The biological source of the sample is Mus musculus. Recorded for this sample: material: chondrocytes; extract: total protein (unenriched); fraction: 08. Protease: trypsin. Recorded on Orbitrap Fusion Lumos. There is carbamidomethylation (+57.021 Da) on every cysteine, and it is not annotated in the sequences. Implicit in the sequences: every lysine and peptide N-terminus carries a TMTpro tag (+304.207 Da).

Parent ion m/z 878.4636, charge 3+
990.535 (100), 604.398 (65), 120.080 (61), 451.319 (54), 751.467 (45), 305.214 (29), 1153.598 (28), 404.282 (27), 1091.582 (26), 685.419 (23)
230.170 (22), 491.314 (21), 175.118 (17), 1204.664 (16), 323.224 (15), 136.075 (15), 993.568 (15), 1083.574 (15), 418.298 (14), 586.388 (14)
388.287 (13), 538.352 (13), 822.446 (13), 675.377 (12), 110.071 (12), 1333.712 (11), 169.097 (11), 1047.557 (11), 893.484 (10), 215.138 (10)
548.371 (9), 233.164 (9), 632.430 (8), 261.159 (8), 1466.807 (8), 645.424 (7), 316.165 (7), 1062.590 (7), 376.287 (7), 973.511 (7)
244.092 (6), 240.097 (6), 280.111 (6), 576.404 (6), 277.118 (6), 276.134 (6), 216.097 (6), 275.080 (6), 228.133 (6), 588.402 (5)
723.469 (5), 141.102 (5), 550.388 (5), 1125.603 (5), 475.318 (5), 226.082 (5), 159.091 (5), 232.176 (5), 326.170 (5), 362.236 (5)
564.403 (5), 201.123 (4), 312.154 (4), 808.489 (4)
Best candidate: VSLFQNCFELTPAFSQLTAR
How sure: secure, 99%
Calculated monoisotopic mass: 2632.3644 Da
Cleavages seen: 14 of 19
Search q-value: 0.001
Source protein: RNA helicase aquarius (Aqr, Q8CFQ3)
Position in protein: 1311-1330
Taxon: Mus musculus
Measured neutral mass: 2632.369 Da
Order not shown by the fragments: Q5-N6, S15-A19
Marked peaks: y1 at 175.118, y6 at 675.377, y7 at 822.446, y8 at 893.484, y9 at 990.535, y10 at 1091.582, y11 at 1204.664, y12 at 1333.712, b1 at 404.282, b2 at 491.314, b3 at 604.398, b4 at 751.467, b6 at 993.568, b7 at 1153.598, y9-17 at 973.511, b3-18 at 586.388, a1 at 376.287, a3 at 576.404, a4 at 723.469, a7 at 1125.603, int. PA-28 at 141.102, int. PA at 169.097, int. SL at 201.123, int. LT at 215.138, int. SQ at 216.097, int. LF-28 at 233.164, int. LF at 261.159, int. NC at 275.080, int. FQ at 276.134, int. FE at 277.118, int. PAF at 316.165, imm. F at 120.080, cleaved tag at 305.214